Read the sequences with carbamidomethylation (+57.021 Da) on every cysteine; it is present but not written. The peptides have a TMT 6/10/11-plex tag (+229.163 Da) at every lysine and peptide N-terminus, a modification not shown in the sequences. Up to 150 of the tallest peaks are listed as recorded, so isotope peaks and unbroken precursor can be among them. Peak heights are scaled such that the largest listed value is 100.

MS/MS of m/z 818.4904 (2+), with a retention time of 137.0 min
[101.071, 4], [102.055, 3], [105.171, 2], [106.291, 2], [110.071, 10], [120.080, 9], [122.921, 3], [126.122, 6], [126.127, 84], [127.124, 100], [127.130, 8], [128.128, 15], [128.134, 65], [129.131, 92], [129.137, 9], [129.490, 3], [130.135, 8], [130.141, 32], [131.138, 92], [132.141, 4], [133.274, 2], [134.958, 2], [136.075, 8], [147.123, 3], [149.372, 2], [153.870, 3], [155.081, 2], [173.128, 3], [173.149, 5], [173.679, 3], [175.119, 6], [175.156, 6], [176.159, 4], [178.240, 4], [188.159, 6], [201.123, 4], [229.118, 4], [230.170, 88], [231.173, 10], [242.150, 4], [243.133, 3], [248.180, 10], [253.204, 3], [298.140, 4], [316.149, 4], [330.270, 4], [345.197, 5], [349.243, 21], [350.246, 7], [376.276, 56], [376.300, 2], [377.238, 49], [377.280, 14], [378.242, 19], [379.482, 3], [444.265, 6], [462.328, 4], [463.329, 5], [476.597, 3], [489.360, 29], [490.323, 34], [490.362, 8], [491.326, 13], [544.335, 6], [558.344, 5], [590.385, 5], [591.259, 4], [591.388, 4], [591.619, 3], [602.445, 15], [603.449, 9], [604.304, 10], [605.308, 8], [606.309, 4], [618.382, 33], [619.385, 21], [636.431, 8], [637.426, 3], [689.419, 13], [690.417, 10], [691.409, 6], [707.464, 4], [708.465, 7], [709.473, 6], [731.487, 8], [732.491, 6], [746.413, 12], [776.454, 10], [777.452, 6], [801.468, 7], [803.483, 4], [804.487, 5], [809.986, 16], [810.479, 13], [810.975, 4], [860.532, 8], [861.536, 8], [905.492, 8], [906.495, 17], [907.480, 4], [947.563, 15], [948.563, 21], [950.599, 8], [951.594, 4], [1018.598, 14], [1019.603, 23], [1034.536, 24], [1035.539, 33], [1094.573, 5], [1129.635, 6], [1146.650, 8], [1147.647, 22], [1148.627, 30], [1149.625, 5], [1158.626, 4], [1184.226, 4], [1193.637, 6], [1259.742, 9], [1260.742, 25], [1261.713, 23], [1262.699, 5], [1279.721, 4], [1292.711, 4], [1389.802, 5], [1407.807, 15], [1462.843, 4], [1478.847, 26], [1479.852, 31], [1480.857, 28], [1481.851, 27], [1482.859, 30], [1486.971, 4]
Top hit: FLQASEELLK [99%]
Molecular formula: C70[13C]8H128N14[15N]2O21 | Monoisotopic mass: 1634.9649 Da | Error: +0.8 ppm | Intensity explained: 62% | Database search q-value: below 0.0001 | Protein: Nucleoside diphosphate kinase (NME2, A0ABI7Y4P9) | Residues: 40-49 | Protein's organism: Felis catus | Order not fixed by the main ion series: none
Peak annotations:
- y(1) +K, 376.276
- y(2) +L, 489.360
- y(3) +L, 602.445
- y(4) +E, 731.487
- y(5) +E, 860.532
- y(6) +S, 947.563
- y(7) +A, 1018.598
- y(8) +Q, 1146.650
- y(9) +L, 1259.742
- b(1) +F, 377.238
- b(2) +L, 490.323
- b(3) +Q, 618.382
- b(4) +A, 689.419
- b(5) +S, 776.454
- b(6) +E, 905.492
- b(7) +E, 1034.536
- y(8)-NH3, 1129.635
- a(1), 349.243
- a(2), 462.328
- a(3), 590.385
- imm. Q, 101.071
- imm. E, 102.055
- imm. F, 120.080
- tag ion, 230.170
- reporter, 126.122
- reporter, 126.127
- reporter, 127.124
- reporter, 127.130
- reporter, 128.128
- reporter, 128.134
- reporter, 129.131
- reporter, 129.137
- reporter, 130.135
- reporter, 130.141
- reporter, 131.138
- reporter iso1, 132.141
- tag ion iso1, 231.173
- a(1) iso1, 350.246
- y(1) iso1, 377.280
- b(1) iso1, 378.242
- y(2) iso1, 490.362
- b(2) iso1, 491.326
- y(3) iso1, 603.449
- b(3) iso1, 619.385
- b(4) iso1, 690.417
- y(4) iso1, 732.491
- b(5) iso1, 777.452
- y(5) iso1, 861.536

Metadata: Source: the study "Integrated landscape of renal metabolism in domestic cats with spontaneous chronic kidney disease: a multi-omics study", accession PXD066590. The biological source of the sample is Felis catus. The study profiles metabolic reprogramming in the kidneys of domestic cats with spontaneous chronic kidney disease, comparing healthy controls, early-stage (IRIS 1/2) and late-stage (IRIS 3/4) CKD. Renal cortex and medulla proteomes were measured with TMT 6-plex multiplexing, with pooled reference channels in every set, alongside serum metabolomics and tissue RNA-seq. The sample: material: kidney cortex. Cleaved with trypsin. Source instrument: Orbitrap Fusion Lumos.